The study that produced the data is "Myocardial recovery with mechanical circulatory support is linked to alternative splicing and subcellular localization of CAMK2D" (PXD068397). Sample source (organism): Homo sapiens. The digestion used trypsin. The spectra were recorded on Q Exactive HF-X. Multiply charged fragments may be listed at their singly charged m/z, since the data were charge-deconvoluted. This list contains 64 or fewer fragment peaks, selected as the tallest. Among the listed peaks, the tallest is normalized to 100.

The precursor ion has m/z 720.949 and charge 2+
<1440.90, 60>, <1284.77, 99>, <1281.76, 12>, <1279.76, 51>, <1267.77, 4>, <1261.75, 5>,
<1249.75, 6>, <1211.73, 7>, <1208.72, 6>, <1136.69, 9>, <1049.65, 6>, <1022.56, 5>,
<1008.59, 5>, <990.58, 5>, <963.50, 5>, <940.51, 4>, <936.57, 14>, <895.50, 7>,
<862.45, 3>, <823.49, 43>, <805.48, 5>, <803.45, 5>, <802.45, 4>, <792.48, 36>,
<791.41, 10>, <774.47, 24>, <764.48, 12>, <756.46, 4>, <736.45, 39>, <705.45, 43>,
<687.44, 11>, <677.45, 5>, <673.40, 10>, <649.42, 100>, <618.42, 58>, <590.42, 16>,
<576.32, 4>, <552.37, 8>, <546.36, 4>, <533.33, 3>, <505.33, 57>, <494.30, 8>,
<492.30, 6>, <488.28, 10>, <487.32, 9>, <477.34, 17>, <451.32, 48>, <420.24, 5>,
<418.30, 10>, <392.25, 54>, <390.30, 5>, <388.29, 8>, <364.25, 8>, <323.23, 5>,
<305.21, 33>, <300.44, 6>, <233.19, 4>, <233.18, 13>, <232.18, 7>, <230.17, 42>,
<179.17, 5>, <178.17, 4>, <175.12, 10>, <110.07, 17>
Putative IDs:
1) (+304.21)-SLLSSPTK(+304.21)	0.99
Modifications: a TMTpro tag on the N-terminus and a TMTpro tag on K8 | Formula: C52[13C]14H115N11[15N]4O19 | Bond coverage: 7 of 7 | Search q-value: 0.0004 | Species: Homo sapiens | Precursor neutral mass: 1439.883 Da
Peak labels:
<1440.90, 60> p, <1284.77, 99> none, <1281.76, 12> none, <1279.76, 51> none, <1267.77, 4> none, <1261.75, 5> none,
<1249.75, 6> none, <1211.73, 7> none, <1208.72, 6> none, <1136.69, 9> none, <1049.65, 6> y(7), <1022.56, 5> none,
<1008.59, 5> none, <990.58, 5> b(7), <963.50, 5> none, <940.51, 4> none, <936.57, 14> y(6), <895.50, 7> none,
<862.45, 3> none, <823.49, 43> y(5), <805.48, 5> y(5)-H2O, <803.45, 5> none, <802.45, 4> none, <792.48, 36> b(5),
<791.41, 10> none, <774.47, 24> b(5)-H2O, <764.48, 12> a(5), <756.46, 4> none, <736.45, 39> y(4), <705.45, 43> b(4),
<687.44, 11> b(4)-H2O, <677.45, 5> a(4), <673.40, 10> none, <649.42, 100> y(3), <618.42, 58> b(3), <590.42, 16> a(3),
<576.32, 4> none, <552.37, 8> y(2), <546.36, 4> none, <533.33, 3> none, <505.33, 57> b(2), <494.30, 8> none,
<492.30, 6> none, <488.28, 10> none, <487.32, 9> b(2)-H2O, <477.34, 17> a(2), <451.32, 48> y(1), <420.24, 5> none,
<418.30, 10> none, <392.25, 54> b(1), <390.30, 5> none, <388.29, 8> none, <364.25, 8> a(1), <323.23, 5> none,
<305.21, 33> whole tag, <300.44, 6> none, <233.19, 4> none, <233.18, 13> none, <232.18, 7> none, <230.17, 42> none,
<179.17, 5> none, <178.17, 4> none, <175.12, 10> none, <110.07, 17> none